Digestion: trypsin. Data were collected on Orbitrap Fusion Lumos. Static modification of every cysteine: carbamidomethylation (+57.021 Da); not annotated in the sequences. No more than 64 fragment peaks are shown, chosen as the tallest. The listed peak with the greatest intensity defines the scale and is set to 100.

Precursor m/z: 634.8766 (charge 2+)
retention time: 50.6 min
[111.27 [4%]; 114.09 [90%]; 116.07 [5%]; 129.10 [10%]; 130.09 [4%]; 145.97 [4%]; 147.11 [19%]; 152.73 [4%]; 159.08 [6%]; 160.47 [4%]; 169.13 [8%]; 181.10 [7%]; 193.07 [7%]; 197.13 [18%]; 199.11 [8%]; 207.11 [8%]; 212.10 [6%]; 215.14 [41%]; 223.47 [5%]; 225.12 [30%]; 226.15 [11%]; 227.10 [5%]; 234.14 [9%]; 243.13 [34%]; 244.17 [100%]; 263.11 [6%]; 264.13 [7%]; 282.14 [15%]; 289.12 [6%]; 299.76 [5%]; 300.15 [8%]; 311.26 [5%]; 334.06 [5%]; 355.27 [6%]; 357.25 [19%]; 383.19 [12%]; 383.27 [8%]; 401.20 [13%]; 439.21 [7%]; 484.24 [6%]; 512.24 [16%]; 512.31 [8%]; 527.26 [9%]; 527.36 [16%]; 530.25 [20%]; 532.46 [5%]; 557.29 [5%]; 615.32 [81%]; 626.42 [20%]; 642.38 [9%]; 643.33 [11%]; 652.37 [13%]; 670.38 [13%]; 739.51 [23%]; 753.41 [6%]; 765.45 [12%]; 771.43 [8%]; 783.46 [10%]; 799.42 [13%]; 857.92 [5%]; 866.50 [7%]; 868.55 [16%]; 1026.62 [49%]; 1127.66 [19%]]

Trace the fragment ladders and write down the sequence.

Precursor neutral mass is 1267.739 Da (m/z 634.8766, charge state 2+).

From the C-terminus, the y series, with water plus one proton (19.018) as its origin:
y1 147.11: +128.09 = K
y2 244.17: +97.06 = P
y3 357.25: +113.08 = L/I
y5 527.36: +170.11 = maybe A + V, or G + L/I; order not shown
y6 626.42: +99.06 = V
y7 739.51: +113.09 = L/I
y8 868.55: +129.04 = E
y10 1026.62: +158.07 = maybe A + S, or G + T; order not shown
y11 1127.66: +101.04 = T
Last y ion to whole peptide (MH+): 141.09 = V with the terminal +42.01

The b ions, taken from the N-terminus, build up from a proton (1.007):
b2 243.13: +242.12 = maybe E + L/I, or K + N; order not shown
b3 300.15: +57.02 = G
b4 401.20: +101.05 = T
b5 530.25: +129.05 = E
b6 643.33: +113.08 = L/I
b? 799.42: +156.09 = maybe R, or G + V; order not shown

Given the precursor mass, the b ion at 799.42 and the y ion at 527.36 break bonds that are 57.03 apart: G
Given the precursor mass, the b ion at 799.42 and the y ion at 357.25 break bonds that are 113.08 apart: L/I

The matched sequence, (+42.01)-VTGTEIVGLIPK, has a theoretical mass of 1267.739 Da. The masses do not tell L from I, so that choice is not read from the ladders.

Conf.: very likely, 90%
Fragment assignments: 114.09 -> a1; 129.10 -> y1-H2O; 130.09 -> y1-NH3; 147.11 -> y1; 159.08 -> int(TG); 215.14 -> a2; 225.12 -> b2-H2O; 226.15 -> y2-H2O; 243.13 -> b2; 244.17 -> y2; 282.14 -> b3-H2O; 300.15 -> b3; 357.25 -> y3; 383.19 -> b4-H2O; 383.27 -> int(IVGL); 401.20 -> b4; 512.24 -> b5-H2O; 527.36 -> y5; 530.25 -> b5; 626.42 -> y6; 643.33 -> b6; 739.51 -> y7; 771.43 -> a8; 799.42 -> b8; 868.55 -> y8; 1026.62 -> y10; 1127.66 -> y11